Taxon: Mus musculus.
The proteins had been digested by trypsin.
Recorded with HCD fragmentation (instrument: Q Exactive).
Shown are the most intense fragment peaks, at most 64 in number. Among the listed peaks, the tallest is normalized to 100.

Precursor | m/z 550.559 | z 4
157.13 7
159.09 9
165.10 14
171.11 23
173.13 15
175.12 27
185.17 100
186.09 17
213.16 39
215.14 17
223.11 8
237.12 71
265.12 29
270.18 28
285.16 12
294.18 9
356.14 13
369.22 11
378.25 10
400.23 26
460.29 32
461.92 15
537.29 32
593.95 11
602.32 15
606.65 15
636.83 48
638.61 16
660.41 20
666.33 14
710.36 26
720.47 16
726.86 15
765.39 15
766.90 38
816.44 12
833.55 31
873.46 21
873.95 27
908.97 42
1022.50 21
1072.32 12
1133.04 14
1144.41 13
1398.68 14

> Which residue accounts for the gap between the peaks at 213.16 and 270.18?
The separation is 57.02, consistent with glycine (G) at residue mass 57.02.

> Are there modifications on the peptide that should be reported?
No, none.

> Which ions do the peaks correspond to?
175.12 (y1 +R); 400.23 (y3 +PQ); 537.29 (y4 +H); 666.33 (y5 +E); 765.39 (y6 +V); 1022.50 (y8 +EQ); 636.83 (y10++ +HL); 710.36 (y11++ +F); 766.90 (y12++ +L); 816.44 (y13++ +V); 873.46 (y14++ +N); 908.97 (y15++ +A); 213.16 (b2 +VL); 270.18 (b3 +G); 185.17 (a2); 171.11 (int LG); 186.09 (int AN); 285.16 (int ANV); 873.95 (y14++ M+1)

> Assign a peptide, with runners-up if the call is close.
VLGIANVLFHLEQVEHPQR, very high

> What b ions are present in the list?
b2 and b3.